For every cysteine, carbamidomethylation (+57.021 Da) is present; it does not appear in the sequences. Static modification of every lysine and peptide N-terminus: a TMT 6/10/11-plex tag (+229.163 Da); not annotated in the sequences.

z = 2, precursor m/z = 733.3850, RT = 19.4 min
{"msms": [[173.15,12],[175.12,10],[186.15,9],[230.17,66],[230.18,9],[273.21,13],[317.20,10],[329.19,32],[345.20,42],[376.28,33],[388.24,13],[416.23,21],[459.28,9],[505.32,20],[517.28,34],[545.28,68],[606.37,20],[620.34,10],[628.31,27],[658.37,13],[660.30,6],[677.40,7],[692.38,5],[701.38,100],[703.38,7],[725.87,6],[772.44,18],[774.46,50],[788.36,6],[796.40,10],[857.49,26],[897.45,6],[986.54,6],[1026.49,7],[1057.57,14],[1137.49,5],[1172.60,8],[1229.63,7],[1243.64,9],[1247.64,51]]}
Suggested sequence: DAEM(ox)PATEK, 99%
Elemental formula: C56[13C]8H106N12[15N]2O22S | Monoisotopic mass: 1464.7536 Da | Taxon: Homo sapiens
Annotation:
230.17 whole tag
317.20 a1
345.20 b1
376.28 y1
388.24 a2
416.23 b2
505.32 y2
517.28 a3
545.28 b3
606.37 y3
628.31 b4-64
677.40 y4
701.38 p-64^2+
774.46 y5
796.40 b6-64
857.49 y6-64
897.45 b7-64
986.54 y7-64
1026.49 b8-64
1057.57 y8-64
Probably co-isolated: DGEEAGAYDGPR (2+, m/z 733.34): y1 175.12, y3 329.19, b4 660.30, b6 788.36, b9 1137.49

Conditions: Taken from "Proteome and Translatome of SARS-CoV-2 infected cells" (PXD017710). Source species: Homo sapiens. Digested with trypsin. The instrument in this experiment was Q Exactive HF; ions were fragmented by HCD.